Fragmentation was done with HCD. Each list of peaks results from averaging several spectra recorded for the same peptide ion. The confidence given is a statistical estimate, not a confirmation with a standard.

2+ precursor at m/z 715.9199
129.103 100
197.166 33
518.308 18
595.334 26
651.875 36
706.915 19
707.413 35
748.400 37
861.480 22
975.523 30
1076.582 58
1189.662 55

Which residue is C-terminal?
K, that is, lysine.

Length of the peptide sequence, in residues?
A total of 13 residues.

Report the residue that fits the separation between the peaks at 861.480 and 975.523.
The gap comes to 114.043. The residue that fits is asparagine (N), residue mass 114.043.

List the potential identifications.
{"KIITNLTEGASRK": "99%"}

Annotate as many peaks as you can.
y1-H2O 129.10; y5 518.31; y11(2+) 595.33; y12(2+) 651.88; precursor-H2O(2+) 706.92; precursor-NH3(2+) 707.41; y7 748.40; y8 861.48; y9 975.52; y10 1076.58; y11 1189.66

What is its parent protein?
Signal recognition particle receptor FtsY (ftsY, P10121), residues 247 to 259.

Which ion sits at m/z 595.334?
m/z 595.334 = y11(2+); the last 11 residues (ITNLTEGASRK), charge 2+.

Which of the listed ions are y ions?
y5, y7, y8, y9, y10, y11 and y12.